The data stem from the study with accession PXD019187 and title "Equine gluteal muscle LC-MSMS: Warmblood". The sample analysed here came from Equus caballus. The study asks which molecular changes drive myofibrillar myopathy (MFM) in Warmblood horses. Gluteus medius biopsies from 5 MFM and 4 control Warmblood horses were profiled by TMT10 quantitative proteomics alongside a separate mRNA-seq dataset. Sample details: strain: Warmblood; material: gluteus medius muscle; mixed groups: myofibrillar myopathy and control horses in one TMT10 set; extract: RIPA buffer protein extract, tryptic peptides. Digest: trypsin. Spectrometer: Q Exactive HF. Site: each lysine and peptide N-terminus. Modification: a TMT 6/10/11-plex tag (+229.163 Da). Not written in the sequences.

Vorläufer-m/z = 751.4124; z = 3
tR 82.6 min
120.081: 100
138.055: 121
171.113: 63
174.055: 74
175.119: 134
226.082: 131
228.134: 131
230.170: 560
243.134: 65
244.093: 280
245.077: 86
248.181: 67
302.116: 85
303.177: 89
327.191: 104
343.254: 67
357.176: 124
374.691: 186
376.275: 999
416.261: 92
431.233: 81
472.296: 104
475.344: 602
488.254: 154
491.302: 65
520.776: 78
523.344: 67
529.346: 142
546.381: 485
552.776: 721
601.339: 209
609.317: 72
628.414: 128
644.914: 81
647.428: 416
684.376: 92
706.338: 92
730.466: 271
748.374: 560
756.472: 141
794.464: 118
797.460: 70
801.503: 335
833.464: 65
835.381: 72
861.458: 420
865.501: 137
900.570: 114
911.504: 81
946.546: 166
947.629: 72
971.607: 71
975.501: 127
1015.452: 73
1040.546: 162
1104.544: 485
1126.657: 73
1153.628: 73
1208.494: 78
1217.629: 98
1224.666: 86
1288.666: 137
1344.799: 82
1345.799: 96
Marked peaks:
- y1 +K, 376.28
- y2 +V, 475.34
- y3 +A, 546.38
- y4 +T, 647.43
- y5 +M(+15.99), 794.46
- y6 +A, 865.50
- b1 +L, 343.25
- b2 +E, 472.30
- b3 +E, 601.34
- b4 +M(+15.99), 748.37
- b5 +I, 861.46
- b6 +N, 975.50
- b7 +E, 1104.54
- b8 +L, 1217.63
- b9 +A, 1288.67
- y5-CH4SO, 730.47
- y6-CH4SO, 801.50
- y7-CH4SO, 900.57
- y8-CH4SO, 971.61
- b4-CH4SO, 684.38
- b5-CH4SO, 797.46
- b6-CH4SO, 911.50
- b7-CH4SO, 1040.55
- b8-CH4SO, 1153.63
- b9-CH4SO, 1224.67
- a5, 833.46
- internal AV, 171.11
- internal NE-H2O, 226.08
- internal IN, 228.13
- internal EL, 243.13
- internal NE, 244.09
- internal INE, 357.18
- tag ion, 230.17
Peptide call: LEEM(+15.99)INELAVAM(+15.99)TAVK - 0.99
Modifications: oxidation on M4 and oxidation on M12
Calculated mass: 2251.2209 Da
Intensity explained: 68%
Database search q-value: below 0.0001
Stretches of unproven order: none